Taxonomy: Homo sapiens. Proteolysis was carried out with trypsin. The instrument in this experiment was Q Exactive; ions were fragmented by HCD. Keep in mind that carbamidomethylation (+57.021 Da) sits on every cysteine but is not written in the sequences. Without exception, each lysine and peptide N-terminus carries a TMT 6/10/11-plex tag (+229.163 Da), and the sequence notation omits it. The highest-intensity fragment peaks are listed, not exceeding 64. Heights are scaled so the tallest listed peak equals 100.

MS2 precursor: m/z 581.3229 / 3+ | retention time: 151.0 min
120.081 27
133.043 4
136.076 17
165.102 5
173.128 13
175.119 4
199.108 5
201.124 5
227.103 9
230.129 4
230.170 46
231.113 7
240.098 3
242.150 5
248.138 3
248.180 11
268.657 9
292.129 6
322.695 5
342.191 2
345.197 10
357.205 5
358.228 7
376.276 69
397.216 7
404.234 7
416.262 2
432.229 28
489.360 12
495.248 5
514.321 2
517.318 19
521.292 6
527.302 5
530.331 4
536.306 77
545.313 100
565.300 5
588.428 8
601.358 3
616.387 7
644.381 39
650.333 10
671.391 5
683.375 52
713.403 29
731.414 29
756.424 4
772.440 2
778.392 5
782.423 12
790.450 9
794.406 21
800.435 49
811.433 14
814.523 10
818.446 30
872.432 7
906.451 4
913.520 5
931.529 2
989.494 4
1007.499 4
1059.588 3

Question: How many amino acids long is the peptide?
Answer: It contains 11 residues.

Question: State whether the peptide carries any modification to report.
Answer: No, there is none to report.

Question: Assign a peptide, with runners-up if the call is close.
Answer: {"DSLVSSLQFCK": 0.99}

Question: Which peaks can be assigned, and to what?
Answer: [(376.28, "y_1 +K"), (536.31, "y_2 +C"), (268.66, "y_2^2+"), (683.38, "y_3 +F"), (342.19, "y_3^2+"), (811.43, "y_4 +Q"), (345.20, "b_1 +D"), (432.23, "b_2 +S"), (545.31, "b_3 +L"), (644.38, "b_4 +V"), (731.41, "b_5 +S"), (818.45, "b_6 +S"), (931.53, "b_7 +L"), (1059.59, "b_8 +Q"), (794.41, "y_4-17"), (527.30, "b_3-18"), (713.40, "b_5-18"), (800.44, "b_6-18"), (913.52, "b_7-18"), (404.23, "a_2"), (517.32, "a_3"), (616.39, "a_4"), (790.45, "a_6"), (173.13, "SL-28 internal"), (201.12, "SL internal"), (242.15, "LQ internal"), (120.08, "immonium F"), (133.04, "immonium C(cam)"), (230.17, "cleaved tag")]

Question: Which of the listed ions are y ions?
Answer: y1, y2, y3 and y4.

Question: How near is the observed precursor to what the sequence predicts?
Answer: Since the calculated m/z is 581.3235, the error works out to -1.0 ppm.